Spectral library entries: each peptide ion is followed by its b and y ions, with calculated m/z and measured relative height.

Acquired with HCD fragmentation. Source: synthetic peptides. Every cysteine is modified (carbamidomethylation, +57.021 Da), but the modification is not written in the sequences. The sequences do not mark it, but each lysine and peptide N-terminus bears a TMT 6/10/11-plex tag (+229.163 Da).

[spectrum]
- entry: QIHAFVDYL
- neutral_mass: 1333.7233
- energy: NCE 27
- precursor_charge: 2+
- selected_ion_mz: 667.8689
295.165 = 60 y2
340.208 = 170 b4²⁺
358.229 = 10 b1
410.192 = 20 y3
413.742 = 280 b5²⁺
463.276 = 230 b6²⁺
471.313 = 30 b2
509.261 = 10 y4
520.790 = 999 b7²⁺
602.322 = 210 b8²⁺
608.372 = 80 b3
656.329 = 10 y5
679.409 = 70 b4
826.477 = 60 b5
925.546 = 30 b6
1040.573 = 40 b7

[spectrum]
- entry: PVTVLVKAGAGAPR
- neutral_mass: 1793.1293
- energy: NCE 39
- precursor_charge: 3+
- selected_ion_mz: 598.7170
172.108 = 48 y3²⁺
175.119 = 939 y1
272.172 = 409 y2
327.223 = 60 b1
343.209 = 108 y3
400.230 = 193 y4
426.291 = 518 b2
471.267 = 108 y5
478.796 = 337 y8²⁺
527.339 = 578 b3
528.289 = 361 y6
584.872 = 470 y10²⁺
626.407 = 541 b4
633.931 = 265 b8²⁺
634.406 = 470 y11²⁺
684.930 = 903 y12²⁺
697.960 = 265 b10²⁺
726.471 = 999 b11²⁺
734.464 = 301 y13²⁺
739.492 = 481 b5
761.990 = 795 b12²⁺
838.560 = 180 b6
956.584 = 289 y8
1055.652 = 217 y9
1168.736 = 265 y10
1267.805 = 84 y11
1368.852 = 108 y12

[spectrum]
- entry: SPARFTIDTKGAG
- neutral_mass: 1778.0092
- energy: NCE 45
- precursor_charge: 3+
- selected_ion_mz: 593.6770
147.076 = 30 y2
317.202 = 999 b1
321.200 = 390 b4²⁺
414.255 = 40 b2
445.258 = 80 b6²⁺
445.761 = 40 y7²⁺
485.292 = 460 b3
501.800 = 60 b7²⁺
559.314 = 769 b8²⁺
561.356 = 310 y4
641.393 = 50 b4
662.403 = 779 y5
731.914 = 80 y12²⁺
777.430 = 420 y6
788.462 = 40 b5
889.509 = 100 b6
890.514 = 190 y7
991.562 = 90 y8
1117.620 = 190 b8
1138.631 = 80 y9
1218.668 = 90 b9

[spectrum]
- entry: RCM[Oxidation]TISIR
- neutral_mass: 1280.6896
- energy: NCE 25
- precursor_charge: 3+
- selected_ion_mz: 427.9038
175.119 = 989 y1
188.121 = 20 y3²⁺
193.639 = 180 b1²⁺
244.663 = 30 y4²⁺
273.655 = 120 b2²⁺
288.203 = 110 y2
347.172 = 60 b3²⁺
375.235 = 999 y3
386.271 = 40 b1
397.696 = 80 b4²⁺

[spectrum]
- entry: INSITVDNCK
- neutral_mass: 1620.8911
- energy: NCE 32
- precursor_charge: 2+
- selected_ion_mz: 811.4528
343.254 = 539 b1
376.276 = 360 y1
457.297 = 310 b2
536.306 = 180 y2
544.329 = 490 b3
650.349 = 999 y3
657.413 = 380 b4
758.461 = 320 b5
765.376 = 500 y4
857.529 = 190 b6
864.445 = 260 y5
965.492 = 609 y6
972.556 = 619 b7
1078.576 = 150 y7
1086.599 = 110 b8
1165.608 = 190 y8
1246.630 = 70 b9
1279.651 = 440 y9

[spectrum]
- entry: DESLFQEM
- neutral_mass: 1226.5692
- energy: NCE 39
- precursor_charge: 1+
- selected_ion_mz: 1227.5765
150.058 = 40 y1
345.197 = 609 b1
474.240 = 689 b2
561.272 = 999 b3
674.356 = 350 b4
821.424 = 110 b5
949.483 = 40 b6
1078.525 = 10 b7

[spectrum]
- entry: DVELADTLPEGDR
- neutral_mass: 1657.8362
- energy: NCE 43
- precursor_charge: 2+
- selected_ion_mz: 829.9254
175.119 = 899 y1
345.197 = 999 b1
347.167 = 490 y3
444.266 = 310 b2
573.308 = 729 b3
686.392 = 340 b4
757.429 = 140 b5
787.394 = 629 y7
872.456 = 579 b6
902.421 = 90 y8
973.504 = 190 b7
1086.543 = 100 y10
1215.585 = 80 y11

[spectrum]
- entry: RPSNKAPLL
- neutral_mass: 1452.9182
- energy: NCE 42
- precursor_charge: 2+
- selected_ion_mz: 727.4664
132.102 = 10 y1
245.186 = 80 y2
342.239 = 160 y3
386.271 = 999 b1
483.324 = 40 b2
521.332 = 410 b5²⁺
534.834 = 150 y8²⁺
556.851 = 549 b6²⁺
605.377 = 250 b7²⁺
661.919 = 220 b8²⁺
684.399 = 320 b4
770.534 = 60 y5
971.609 = 40 y7
1041.657 = 40 b5
1068.661 = 340 y8
1112.694 = 50 b6

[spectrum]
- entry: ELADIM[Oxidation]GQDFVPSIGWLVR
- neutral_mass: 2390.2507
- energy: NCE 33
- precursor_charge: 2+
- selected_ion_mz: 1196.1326
175.119 = 200 y1
274.187 = 29 y2
359.213 = 371 b1
387.271 = 57 y3
472.297 = 285 b2
543.334 = 285 b3
630.372 = 228 y5
658.361 = 999 b4
743.456 = 257 y6
771.445 = 371 b5
830.488 = 29 y7
918.480 = 114 b6
927.541 = 685 y8
1026.609 = 57 y9
1103.560 = 29 b8
1173.678 = 285 y10
1218.587 = 114 b9
1288.705 = 86 y11
1365.656 = 57 b10
1464.724 = 114 b11
1473.785 = 114 y13
1620.820 = 29 y14
1733.904 = 29 y15

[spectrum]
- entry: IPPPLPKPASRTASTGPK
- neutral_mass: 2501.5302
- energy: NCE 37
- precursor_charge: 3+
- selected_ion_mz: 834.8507
343.254 = 869 b1
376.276 = 80 y1
440.307 = 60 b2
473.328 = 70 y2
530.350 = 60 y3
631.398 = 30 y4
651.372 = 40 y11²⁺
718.430 = 30 y5
789.467 = 30 y6
830.001 = 10 y12²⁺
878.528 = 420 y13²⁺
890.514 = 40 y7
935.070 = 70 y14²⁺
983.596 = 500 y15²⁺
1032.123 = 679 y16²⁺
1046.616 = 10 y8
1080.649 = 999 y17²⁺
1133.648 = 20 y9
1301.737 = 100 y11
1756.048 = 80 y13
1966.185 = 30 y15

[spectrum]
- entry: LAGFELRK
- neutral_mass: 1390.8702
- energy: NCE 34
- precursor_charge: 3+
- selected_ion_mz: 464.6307
266.692 = 10 y2²⁺
323.234 = 999 y3²⁺
343.254 = 60 b1
376.276 = 130 y1
414.291 = 40 b2
471.313 = 120 b3
489.800 = 20 y6²⁺
508.808 = 40 b7²⁺
525.319 = 90 y7²⁺
618.381 = 430 b4
747.424 = 170 b5

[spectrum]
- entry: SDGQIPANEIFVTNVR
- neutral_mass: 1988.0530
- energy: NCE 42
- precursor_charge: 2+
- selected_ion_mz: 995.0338
175.119 = 470 y1
274.187 = 130 y2
317.202 = 210 b1
388.230 = 90 y3
432.229 = 699 b2
489.251 = 370 b3
588.346 = 60 y5
617.309 = 999 b4
730.393 = 410 b5
735.415 = 60 y6
827.446 = 10 b6
848.499 = 80 y7
898.483 = 30 b7
977.541 = 30 y8
1012.526 = 30 b8
1091.584 = 20 y9
1141.569 = 60 b9
1162.621 = 20 y10
1254.653 = 10 b10
1259.674 = 180 y11
1372.758 = 20 y12
1557.838 = 40 y14